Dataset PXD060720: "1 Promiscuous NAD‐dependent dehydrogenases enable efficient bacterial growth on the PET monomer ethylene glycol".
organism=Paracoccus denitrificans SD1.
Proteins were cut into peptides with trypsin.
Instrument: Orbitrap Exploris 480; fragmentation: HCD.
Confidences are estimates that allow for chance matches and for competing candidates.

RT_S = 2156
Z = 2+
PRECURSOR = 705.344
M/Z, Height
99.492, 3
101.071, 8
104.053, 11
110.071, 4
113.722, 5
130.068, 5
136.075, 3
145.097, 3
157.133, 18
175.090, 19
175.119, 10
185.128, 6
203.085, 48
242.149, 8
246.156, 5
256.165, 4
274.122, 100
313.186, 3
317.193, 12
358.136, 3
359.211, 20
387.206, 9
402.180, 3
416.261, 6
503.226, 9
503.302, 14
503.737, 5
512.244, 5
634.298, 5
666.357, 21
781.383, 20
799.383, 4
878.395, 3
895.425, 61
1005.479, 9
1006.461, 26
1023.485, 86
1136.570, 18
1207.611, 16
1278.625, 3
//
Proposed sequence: MAAIQNDYSVAAR [99%]
Modifications: none
Formula: C59H96N18O20S
Matched intensity: 91%
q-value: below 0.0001
Protein: Tetratricopeptide TPR_2 repeat protein (Pden_0424, A1AZ44)
Position in protein: 97-109
Organism: Paracoccus denitrificans
Measured neutral mass: 1408.673 Da
Residues whose order the peaks leave open: M1-A2, Y8-S9
Marked peaks:
- 175.12: y1
- 246.16: y2
- 317.19: y3
- 416.26: y4
- 666.36: y6
- 781.38: y7
- 895.43: y8
- 1023.49: y9
- 512.24: y9²⁺
- 1136.57: y10
- 1207.61: y11
- 203.09: b2
- 274.12: b3
- 387.21: b4
- 878.40: y8-NH3
- 1005.48: y9-H2O
- 1006.46: y9-NH3
- 503.74: y9-NH3²⁺
- 175.09: a2
- 359.21: a4
- 157.13: int. AI-CO
- 185.13: int. AI
- 242.15: int. IQ
- 256.17: int. AAI
- 313.19: int. AIQ
- 358.14: int. QND
- 101.07: Q immonium
- 104.05: M immonium
- 136.08: Y immonium